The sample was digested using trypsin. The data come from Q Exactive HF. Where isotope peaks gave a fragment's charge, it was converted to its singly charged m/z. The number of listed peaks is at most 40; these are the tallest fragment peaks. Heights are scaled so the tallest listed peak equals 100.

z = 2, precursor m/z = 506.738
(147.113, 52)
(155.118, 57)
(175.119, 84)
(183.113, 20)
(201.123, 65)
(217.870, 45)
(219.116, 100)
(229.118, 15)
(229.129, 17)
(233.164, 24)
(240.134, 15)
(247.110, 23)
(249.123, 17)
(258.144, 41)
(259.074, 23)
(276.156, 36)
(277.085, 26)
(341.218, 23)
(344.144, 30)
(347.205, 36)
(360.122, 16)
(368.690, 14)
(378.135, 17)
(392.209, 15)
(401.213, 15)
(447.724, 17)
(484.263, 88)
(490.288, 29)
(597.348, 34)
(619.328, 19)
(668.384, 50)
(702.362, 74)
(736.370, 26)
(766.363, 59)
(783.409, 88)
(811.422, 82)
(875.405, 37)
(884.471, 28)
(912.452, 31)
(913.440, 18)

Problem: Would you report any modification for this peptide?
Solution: Reportable modification: yes; oxidation on M1 and oxidation on M3.

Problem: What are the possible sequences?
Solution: {"M(ox)VM(ox)ETIEK": "very high, 99%"}

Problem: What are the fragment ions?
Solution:
147.113 y1
183.113 b2-CH4SO
219.116 a2
247.110 b2
258.144 y2-H2O
276.156 y2
360.122 int(M(ox)ET-H2O)
378.135 int(M(ox)ET)
490.288 y4
619.328 y5
702.362 y6-CH4SO
766.363 y6

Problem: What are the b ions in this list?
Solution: b2.

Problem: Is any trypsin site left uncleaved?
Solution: None were missed.

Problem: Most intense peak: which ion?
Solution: The m/z 219.116 peak is a2, meaning the first 2 residues (MV), charge 1+, minus CO.